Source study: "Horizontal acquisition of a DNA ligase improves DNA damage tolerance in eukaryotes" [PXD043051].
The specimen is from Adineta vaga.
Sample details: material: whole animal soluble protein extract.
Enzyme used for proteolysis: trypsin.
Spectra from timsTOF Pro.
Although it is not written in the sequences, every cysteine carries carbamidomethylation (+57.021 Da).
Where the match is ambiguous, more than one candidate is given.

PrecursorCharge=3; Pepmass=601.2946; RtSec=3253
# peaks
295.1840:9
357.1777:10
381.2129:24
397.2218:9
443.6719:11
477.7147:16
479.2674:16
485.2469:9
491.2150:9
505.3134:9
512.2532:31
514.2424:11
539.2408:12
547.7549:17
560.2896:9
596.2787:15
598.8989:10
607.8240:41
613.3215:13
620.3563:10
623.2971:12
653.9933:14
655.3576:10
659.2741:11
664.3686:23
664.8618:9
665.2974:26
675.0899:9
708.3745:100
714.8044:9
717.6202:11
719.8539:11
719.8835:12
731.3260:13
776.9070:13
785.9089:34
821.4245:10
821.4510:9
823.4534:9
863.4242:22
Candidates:
1) CADQLAANHIPVMFSK - 0.99
Formula: C78H124N22O23S2; Theoretical neutral mass: 1800.8651 Da; Precursor mass error: -1.7 ppm; Cleavages seen: 10 of 15; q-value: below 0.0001; Neutral mass: 1800.862 Da
Assignments: 381.2129 -> y3, 512.2532 -> y4, 708.3745 -> y6, 821.4510 -> y7, 607.8240 -> y11++, 664.3686 -> y12++, 785.9089 -> y14++, 821.4245 -> y15++, 659.2741 -> b6, 491.2150 -> b9++, 547.7549 -> b10++, 596.2787 -> b11++, 655.3576 -> y12-H2O++, 719.8835 -> y13-NH3++, 776.9070 -> y14-H2O++, 539.2408 -> b10-NH3++, 357.1777 -> int. DQL